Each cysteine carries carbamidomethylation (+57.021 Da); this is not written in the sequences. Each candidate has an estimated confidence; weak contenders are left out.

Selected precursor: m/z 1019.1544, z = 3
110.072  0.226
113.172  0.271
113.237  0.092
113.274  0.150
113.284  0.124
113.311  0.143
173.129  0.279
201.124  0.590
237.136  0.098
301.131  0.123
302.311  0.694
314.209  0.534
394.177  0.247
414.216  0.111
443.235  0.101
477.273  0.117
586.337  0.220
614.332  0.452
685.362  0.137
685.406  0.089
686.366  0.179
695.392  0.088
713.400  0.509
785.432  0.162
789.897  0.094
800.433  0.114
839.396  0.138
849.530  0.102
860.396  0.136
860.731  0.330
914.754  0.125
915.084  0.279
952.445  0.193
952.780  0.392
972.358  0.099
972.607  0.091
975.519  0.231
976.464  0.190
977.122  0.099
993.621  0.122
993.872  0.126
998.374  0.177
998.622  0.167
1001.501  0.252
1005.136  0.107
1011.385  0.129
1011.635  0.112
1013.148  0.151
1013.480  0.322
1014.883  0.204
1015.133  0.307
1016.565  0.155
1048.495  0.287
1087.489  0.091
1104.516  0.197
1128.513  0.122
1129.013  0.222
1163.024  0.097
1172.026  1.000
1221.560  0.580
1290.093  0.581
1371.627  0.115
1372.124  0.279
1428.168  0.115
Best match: TVLYHVSCPVMQAGRHDQHSGSTICSK
Confidence: highly likely
Chemical formula: C127H203N41O41S3
Bonds covered: 11 of 26
Source protein: Zona pellucida sperm-binding protein 2 (ZP2, Q9BH10)
Stretches of unproven order: T1-V2, P9-D17, S20-I24, C25-K27
Ion assignments: y21 2+ 1172.03 | b2 201.12 | y23 2+ 1290.09 | y22 2+ 1221.56 | b3 314.21 | b6 713.40 | b5 614.33 | y25 3+ isotope 952.78 | prec-NH3 3+ 1013.48 | y19 2+ 1048.50 | a2 173.13 | y24 2+ isotope 1372.12 | y24 3+ isotope 915.08 | y3 394.18 | imm(H) 110.07 | y20 2+ isotope 1129.01 | a5 586.34 | y10 1104.52 | y25 3+ 952.45 | y9 976.46 | prec-H2O 3+ 1013.15 | y8 839.40 | y24 3+ 914.75 | internal YH 301.13 | y20 2+ 1128.51 | b4 477.27 | y25 2+ 1428.17 | y24 2+ 1371.63 | b7 800.43 | internal LYH 414.22 | internal HV 237.14 | y21-H2O 2+ 1163.02 | y10-NH3 1087.49 | a6 685.41 | b6-H2O 695.39

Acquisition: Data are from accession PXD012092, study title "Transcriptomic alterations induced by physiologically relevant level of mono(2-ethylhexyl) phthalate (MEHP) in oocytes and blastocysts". The sample was obtained from Bos taurus. Proteins were subjected to digestion with trypsin. The peptides were measured on Q Exactive.